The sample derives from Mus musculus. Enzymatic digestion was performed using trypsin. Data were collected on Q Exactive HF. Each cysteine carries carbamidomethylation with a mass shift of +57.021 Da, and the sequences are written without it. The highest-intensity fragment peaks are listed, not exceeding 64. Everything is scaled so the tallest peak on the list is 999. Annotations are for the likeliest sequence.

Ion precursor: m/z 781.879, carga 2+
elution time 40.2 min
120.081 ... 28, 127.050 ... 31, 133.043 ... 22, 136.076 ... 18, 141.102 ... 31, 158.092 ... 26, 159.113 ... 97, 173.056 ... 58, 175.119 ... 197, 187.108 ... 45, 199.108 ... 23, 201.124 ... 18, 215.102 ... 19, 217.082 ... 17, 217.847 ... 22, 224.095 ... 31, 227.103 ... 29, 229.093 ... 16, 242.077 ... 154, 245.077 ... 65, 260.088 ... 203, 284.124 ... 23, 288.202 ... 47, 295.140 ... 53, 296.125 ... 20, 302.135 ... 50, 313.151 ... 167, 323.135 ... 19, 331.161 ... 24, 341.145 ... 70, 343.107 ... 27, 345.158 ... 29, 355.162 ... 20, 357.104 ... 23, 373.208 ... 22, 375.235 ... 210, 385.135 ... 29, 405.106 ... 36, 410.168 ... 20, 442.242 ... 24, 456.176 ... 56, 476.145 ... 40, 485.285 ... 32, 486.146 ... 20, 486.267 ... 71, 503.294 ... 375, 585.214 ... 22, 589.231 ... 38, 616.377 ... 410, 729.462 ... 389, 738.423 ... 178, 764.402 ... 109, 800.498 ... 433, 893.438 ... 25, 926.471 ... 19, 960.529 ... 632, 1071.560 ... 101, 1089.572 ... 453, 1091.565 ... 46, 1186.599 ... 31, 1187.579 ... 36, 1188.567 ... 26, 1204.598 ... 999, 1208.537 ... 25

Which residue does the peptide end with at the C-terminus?
It is arginine (R).

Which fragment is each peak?
133.043 imm(C(cam)), 158.092 y1-NH3, 159.113 internal SV-CO, 173.056 b2, 175.119 y1, 187.108 internal SV, 201.124 internal SI, 215.102 internal VD, 217.082 internal DQ[+0.9840]-CO, 242.077 b3-H2O, 245.077 internal DQ[+0.9840], 260.088 b3, 284.124 internal DSV-H2O, 288.202 y2, 302.135 internal DSV, 341.145 b4-H2O, 345.158 internal CAL, 375.235 y3, 405.106 internal DQ[+0.9840]C, 456.176 b5-H2O, 476.145 internal DQ[+0.9840]CA, 485.285 y4-H2O, 486.267 y4-NH3, 503.294 y4, 585.214 b6-H2O, 616.377 y5, 729.462 y6, 800.498 y7, 960.529 y8, 1071.560 y9-H2O, 1089.572 y9, 1187.579 y10-NH3, 1204.598 y10

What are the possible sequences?
GDSVDQ[+0.9840]CALIQSIR
How sure: 99%
Lower-ranked matches: -